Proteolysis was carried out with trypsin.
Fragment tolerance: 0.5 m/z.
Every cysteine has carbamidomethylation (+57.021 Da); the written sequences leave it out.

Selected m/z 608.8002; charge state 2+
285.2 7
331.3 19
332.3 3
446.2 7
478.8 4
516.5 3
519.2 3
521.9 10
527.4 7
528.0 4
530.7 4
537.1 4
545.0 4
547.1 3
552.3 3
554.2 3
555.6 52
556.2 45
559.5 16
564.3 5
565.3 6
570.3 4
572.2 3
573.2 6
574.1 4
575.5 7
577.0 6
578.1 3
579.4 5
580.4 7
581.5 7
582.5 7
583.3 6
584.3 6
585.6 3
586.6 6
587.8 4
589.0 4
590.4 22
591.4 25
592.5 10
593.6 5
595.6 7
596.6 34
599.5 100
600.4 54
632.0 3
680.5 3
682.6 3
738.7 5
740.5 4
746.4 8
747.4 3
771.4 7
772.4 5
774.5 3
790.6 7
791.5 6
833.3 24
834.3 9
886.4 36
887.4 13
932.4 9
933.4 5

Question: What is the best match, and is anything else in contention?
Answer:
1. VGQVSYHDPSK (0.99)

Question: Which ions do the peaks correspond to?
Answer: 599.5 is p-H2O++, 886.4 is b8, 833.3 is y7, 331.3 is y3, 559.5 is y10++, 887.4 is b8 isotope, 521.9 is y9-H2O++, 932.4 is y8, 834.3 is y7 isotope, 746.4 is y6, 446.2 is y4, 285.2 is b3, 771.4 is b7, 565.3 is y5-H2O, 933.4 is y8 isotope, 747.4 is y6 isotope